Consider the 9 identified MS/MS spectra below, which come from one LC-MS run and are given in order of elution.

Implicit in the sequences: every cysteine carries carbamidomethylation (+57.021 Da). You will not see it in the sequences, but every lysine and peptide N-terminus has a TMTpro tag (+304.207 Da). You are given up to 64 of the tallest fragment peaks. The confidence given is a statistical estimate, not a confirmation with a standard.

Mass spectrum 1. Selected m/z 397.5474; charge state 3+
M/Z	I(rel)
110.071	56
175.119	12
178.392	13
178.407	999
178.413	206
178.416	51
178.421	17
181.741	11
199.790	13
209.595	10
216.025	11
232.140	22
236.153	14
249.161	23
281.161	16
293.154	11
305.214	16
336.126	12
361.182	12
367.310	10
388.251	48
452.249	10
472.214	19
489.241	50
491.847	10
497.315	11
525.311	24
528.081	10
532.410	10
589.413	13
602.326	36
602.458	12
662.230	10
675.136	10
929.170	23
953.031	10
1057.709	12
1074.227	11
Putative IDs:
  M[+15.9949]HLQEGR, 90%
Modified residues: oxidation on M1 | Protein: Formin-binding protein 1-like (FNBP1L, Q5T0N5)
Assignments:
y1: 175.12
y2: 232.14
y3: 361.18
y4: 489.24
y5: 602.33
b1: 452.25
y4-17: 472.21
y5-17^2: 293.15
b2-64: 525.31
imm. H: 110.07
intact tag: 305.21

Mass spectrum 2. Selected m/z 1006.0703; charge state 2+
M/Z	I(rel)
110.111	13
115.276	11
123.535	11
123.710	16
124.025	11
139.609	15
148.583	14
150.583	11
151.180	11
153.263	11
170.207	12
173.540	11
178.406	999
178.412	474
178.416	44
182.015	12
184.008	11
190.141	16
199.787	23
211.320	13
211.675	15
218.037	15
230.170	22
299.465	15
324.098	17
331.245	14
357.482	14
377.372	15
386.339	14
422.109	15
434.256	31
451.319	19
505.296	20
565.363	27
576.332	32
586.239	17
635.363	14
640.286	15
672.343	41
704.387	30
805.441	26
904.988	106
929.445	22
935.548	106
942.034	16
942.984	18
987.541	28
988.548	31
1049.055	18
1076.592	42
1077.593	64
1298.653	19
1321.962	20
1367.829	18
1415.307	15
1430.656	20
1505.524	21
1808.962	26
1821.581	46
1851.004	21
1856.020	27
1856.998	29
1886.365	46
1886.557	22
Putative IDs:
  EAAQTTVAPTTANK, 90%
Modified residues: only the fixed ones | Protein: Sulfhydryl oxidase 1 (QSOX1, O00391)
Assignments:
y1: 451.32
y2: 565.36
y6: 935.55
b1: 434.26
b2: 505.30
b3: 576.33
b4: 704.39
b5: 805.44
b8: 1076.59
b7-18: 987.54
b7-18 M+1: 988.55

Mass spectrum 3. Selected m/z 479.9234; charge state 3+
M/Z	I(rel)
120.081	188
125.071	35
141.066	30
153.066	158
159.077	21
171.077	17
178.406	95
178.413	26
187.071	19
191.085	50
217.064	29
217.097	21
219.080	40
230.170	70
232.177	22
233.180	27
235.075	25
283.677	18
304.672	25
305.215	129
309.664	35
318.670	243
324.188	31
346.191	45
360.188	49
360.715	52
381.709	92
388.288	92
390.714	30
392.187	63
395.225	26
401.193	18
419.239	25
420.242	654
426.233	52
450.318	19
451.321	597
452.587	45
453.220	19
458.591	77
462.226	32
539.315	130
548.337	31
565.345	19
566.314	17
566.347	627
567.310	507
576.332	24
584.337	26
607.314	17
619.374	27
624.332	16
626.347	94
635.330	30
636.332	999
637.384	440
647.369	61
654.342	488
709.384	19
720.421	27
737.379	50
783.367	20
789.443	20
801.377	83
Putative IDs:
  DFSM[+15.9949]ADK, 99%
Modified residues: oxidation on M4 | Protein: Coatomer subunit beta' (COPB2, P35606)
Assignments:
y1: 451.32
y2: 566.35
y2^2: 283.68
y3: 637.38
b1: 420.24
b2: 567.31
b3: 654.34
b4: 801.38
y2-18: 548.34
y3-18: 619.37
y4-64: 720.42
b3-18: 636.33
b4-64: 737.38
b4-18: 783.37
a2: 539.32
a3: 626.35
prec-64^3: 458.59
int AD-28: 159.08
int AD: 187.07
int M[+15.9949]A-28: 191.09
int SM[+15.9949]-18: 217.06
int M[+15.9949]A: 219.08
int SM[+15.9949]: 235.08
imm. F: 120.08
intact tag: 305.22

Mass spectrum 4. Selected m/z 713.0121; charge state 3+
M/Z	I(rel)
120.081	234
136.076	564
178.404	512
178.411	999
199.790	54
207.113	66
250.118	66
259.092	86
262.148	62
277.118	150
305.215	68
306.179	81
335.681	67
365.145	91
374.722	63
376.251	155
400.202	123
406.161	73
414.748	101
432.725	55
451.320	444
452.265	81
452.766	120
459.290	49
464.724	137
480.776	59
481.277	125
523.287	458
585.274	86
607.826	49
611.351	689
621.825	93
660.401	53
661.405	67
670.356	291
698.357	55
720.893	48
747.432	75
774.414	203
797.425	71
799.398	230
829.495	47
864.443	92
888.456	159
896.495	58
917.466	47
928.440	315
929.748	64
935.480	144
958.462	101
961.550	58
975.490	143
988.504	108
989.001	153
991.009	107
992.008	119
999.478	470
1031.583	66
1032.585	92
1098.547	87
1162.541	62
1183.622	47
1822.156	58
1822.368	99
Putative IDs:
  AM[+15.9949]FEEAYSNYCK, 99%
Modified residues: oxidation on M2 | Protein: Atypical kinase COQ8A, mitochondrial (COQ8A, Q8NI60)
Assignments:
y1: 451.32
y2: 611.35
y2^2: 306.18
y3: 774.41
y4: 888.46
y5: 975.49
b1: 376.25
b2: 523.29
b3: 670.36
b4: 799.40
b5: 928.44
b6: 999.48
b7: 1162.54
y5-17: 958.46
b2-64: 459.29
b5-64: 864.44
b6-64: 935.48
b7-64: 1098.55
int EE: 259.09
int FE: 277.12
int YSN: 365.15
int FEE: 406.16
imm. F: 120.08
imm. Y: 136.08
intact tag: 305.22

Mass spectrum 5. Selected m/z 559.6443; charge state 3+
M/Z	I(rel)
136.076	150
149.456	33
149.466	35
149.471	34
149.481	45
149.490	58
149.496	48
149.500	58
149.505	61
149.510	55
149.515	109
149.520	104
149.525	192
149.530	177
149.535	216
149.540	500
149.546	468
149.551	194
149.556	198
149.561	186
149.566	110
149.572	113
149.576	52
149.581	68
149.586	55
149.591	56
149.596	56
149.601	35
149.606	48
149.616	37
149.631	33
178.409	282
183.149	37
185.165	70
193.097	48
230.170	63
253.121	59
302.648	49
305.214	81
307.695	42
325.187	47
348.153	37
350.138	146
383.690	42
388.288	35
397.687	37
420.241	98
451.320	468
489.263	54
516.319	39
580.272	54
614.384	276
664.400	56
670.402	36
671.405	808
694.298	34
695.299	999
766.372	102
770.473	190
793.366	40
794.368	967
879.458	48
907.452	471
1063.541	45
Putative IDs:
  DCDVLVGYK, 99%
Modified residues: only the fixed ones | Protein: Serine incorporator 3 (SERINC3, Q13530)
Assignments:
y1: 451.32
y2: 614.38
y2^2: 307.70
y3: 671.41
y4: 770.47
b1: 420.24
b2: 580.27
b3: 695.30
b4: 794.37
b5: 907.45
b7: 1063.54
a4: 766.37
a5: 879.46
imm. Y: 136.08
intact tag: 305.21

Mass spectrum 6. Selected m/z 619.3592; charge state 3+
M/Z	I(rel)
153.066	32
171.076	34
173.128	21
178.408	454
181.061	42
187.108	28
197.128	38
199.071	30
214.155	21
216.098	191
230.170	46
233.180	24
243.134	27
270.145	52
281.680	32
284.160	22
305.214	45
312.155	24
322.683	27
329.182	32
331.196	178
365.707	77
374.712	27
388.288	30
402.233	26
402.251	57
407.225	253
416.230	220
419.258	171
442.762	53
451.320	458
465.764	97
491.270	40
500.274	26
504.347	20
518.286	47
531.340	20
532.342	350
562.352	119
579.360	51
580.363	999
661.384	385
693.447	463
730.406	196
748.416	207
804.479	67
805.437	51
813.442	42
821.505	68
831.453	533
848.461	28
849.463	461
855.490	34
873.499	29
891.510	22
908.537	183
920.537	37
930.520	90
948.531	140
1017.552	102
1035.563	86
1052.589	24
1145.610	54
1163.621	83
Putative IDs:
  NLESTVSQIEK, 99%
Modified residues: only the fixed ones | Protein: Rho-associated protein kinase 1 (ROCK1, Q13464)
Assignments:
y1: 451.32
y2: 580.36
y3: 693.45
y4: 821.51
y5: 908.54
b1: 419.26
b2: 532.34
b3: 661.38
b4: 748.42
b5: 849.46
b6: 948.53
b7: 1035.56
b8: 1163.62
y2-18: 562.35
y2-18^2: 281.68
y4-17: 804.48
y4-18^2: 402.25
y5-17: 891.51
b4-18: 730.41
b5-18: 831.45
b6-18: 930.52
b7-18: 1017.55
b8-18: 1145.61
a2: 504.35
a6: 920.54
int VS: 187.11
int SQ: 216.10
int LE: 243.13
int SQI: 329.18
intact tag: 305.21

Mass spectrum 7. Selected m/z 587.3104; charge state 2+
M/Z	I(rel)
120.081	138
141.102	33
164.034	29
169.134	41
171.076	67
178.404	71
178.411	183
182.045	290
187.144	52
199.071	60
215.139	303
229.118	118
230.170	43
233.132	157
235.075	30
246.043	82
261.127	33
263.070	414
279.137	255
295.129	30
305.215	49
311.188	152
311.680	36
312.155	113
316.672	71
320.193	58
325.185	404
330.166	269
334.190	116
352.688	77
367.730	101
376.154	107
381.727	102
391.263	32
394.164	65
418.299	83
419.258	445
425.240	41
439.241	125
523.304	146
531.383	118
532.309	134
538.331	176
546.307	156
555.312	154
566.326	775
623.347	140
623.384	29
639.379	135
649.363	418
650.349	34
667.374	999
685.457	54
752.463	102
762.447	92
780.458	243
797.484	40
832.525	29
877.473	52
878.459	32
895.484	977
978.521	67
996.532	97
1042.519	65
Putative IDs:
  NFTLDM[+15.9949]I, 99%
Modified residues: oxidation on M6 | Protein: RNA-binding protein RO60 (RO60, P10155)
Assignments:
y2: 279.14
y3: 394.16
b1: 419.26
b2: 566.33
b3: 667.37
b4: 780.46
b5: 895.48
b6: 1042.52
y2-64: 215.14
y2-18: 261.13
y3-64: 330.17
y3-18: 376.15
b3-18: 649.36
b3-17: 650.35
b4-18: 762.45
b5-18: 877.47
b5-17: 878.46
b6-64: 978.52
a1: 391.26
a2: 538.33
a3: 639.38
a4: 752.46
prec-64^2: 555.31
int LD: 229.12
int DM[+15.9949]-28: 235.08
int DM[+15.9949]: 263.07
imm. F: 120.08
intact tag: 305.22

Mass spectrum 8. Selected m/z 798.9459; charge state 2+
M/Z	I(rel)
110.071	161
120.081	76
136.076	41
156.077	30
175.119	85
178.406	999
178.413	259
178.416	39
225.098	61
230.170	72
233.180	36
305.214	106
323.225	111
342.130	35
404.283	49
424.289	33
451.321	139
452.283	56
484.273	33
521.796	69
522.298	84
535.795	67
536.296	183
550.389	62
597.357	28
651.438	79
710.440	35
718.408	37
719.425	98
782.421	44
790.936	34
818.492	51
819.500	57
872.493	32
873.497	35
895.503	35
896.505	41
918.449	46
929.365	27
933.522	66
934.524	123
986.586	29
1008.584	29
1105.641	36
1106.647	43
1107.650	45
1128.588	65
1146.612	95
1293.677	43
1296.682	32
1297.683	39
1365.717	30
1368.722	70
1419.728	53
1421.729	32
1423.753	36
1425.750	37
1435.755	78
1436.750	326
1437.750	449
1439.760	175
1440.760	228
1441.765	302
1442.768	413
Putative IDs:
  FCLGLLSNVNR, 90%
Modified residues: only the fixed ones
Assignments:
y1: 175.12
y8: 872.49
b1: 452.28
b4: 782.42
b5: 895.50
b6: 1008.58
y10-17: 1128.59
a1: 424.29
imm. F: 120.08
intact tag: 305.21
y8 M+1: 873.50

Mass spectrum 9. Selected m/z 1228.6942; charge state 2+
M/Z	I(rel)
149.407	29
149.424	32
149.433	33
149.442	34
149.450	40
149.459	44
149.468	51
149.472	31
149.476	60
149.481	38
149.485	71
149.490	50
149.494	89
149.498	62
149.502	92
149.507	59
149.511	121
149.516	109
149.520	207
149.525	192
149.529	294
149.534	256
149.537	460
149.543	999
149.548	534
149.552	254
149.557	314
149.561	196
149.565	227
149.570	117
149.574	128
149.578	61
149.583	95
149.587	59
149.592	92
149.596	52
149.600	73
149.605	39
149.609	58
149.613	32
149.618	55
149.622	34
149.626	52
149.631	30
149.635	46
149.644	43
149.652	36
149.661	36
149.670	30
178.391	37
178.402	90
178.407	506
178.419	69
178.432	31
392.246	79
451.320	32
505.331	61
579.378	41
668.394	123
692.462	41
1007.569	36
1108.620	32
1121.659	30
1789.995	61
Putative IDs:
  SIYPTLEIDIEGELQK, 90%
Modified residues: only the fixed ones | Protein: Adenylosuccinate synthetase isozyme 2 (ADSS2, P30520)
Assignments:
y1: 451.32
y2: 579.38
y3: 692.46
y6: 1007.57
b1: 392.25
b2: 505.33
b3: 668.39
b7: 1108.62

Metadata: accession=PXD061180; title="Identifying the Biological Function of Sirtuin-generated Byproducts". Taxon: Homo sapiens. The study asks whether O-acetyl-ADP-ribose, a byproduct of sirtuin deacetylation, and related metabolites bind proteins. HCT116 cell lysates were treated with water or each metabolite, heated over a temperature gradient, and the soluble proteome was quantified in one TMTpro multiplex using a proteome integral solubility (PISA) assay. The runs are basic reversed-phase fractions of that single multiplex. Sample conditions: strain: HCT116; material: cell lysate; extract: soluble fraction after 48-58 °C heat gradient; multiplexed treatments: water control, O-acetyl-ADP-ribose, ADP-ribose, nicotinamide, NAD, AMP (1 mM each). Enzyme: trypsin. The instrument in this experiment was Orbitrap Fusion Lumos; ions were fragmented by HCD.